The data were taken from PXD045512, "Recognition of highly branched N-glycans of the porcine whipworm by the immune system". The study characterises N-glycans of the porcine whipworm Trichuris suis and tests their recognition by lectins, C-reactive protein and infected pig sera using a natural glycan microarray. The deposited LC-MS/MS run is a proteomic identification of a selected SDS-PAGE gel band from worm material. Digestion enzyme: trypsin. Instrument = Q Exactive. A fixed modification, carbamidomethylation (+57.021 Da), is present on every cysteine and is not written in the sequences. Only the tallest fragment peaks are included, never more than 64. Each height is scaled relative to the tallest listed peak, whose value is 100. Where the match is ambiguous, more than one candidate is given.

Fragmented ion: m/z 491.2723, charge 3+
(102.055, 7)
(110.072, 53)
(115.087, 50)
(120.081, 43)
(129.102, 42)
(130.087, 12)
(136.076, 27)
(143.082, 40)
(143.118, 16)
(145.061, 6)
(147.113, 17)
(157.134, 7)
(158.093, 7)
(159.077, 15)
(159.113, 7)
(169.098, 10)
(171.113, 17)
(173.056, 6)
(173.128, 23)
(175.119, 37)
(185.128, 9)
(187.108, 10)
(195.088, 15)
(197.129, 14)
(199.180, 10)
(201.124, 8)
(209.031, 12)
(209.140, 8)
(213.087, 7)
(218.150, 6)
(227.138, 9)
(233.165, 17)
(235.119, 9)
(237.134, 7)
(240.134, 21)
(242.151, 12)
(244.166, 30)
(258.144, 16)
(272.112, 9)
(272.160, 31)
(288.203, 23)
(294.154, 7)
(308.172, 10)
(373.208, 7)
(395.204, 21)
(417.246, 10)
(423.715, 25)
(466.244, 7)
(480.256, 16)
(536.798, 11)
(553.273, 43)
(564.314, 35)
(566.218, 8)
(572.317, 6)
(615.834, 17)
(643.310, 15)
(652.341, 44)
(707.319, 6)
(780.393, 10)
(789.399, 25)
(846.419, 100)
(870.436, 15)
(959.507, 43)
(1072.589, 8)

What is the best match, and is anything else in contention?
{"AAVSALIGHVSYQR": 0.99}

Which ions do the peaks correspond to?
110.072 immonium H, 115.087 a2, 136.076 immonium Y, 143.082 b2, 143.118 internal AV-CO, 157.134 internal AL-CO, 158.093 y1-NH3, 159.077 internal SA, 159.113 internal VS-CO, 169.098 internal VS-H2O, 171.113 internal AV, 175.119 y1, 185.128 internal AL, 187.108 internal VS, 195.088 internal GH, 209.140 internal HV-CO, 237.134 internal HV, 240.134 internal AVS-H2O, 242.151 b3, 258.144 internal AVS, 272.160 internal SAL, 294.154 internal GHV, 308.172 internal IGH, 395.204 y6++, 423.715 y7++, 466.244 y3, 480.256 y8++, 536.798 y9++, 553.273 y4, 572.317 y10++, 615.834 y11++, 652.341 y5, 789.399 y6, 846.419 y7, 959.507 y8, 1072.589 y9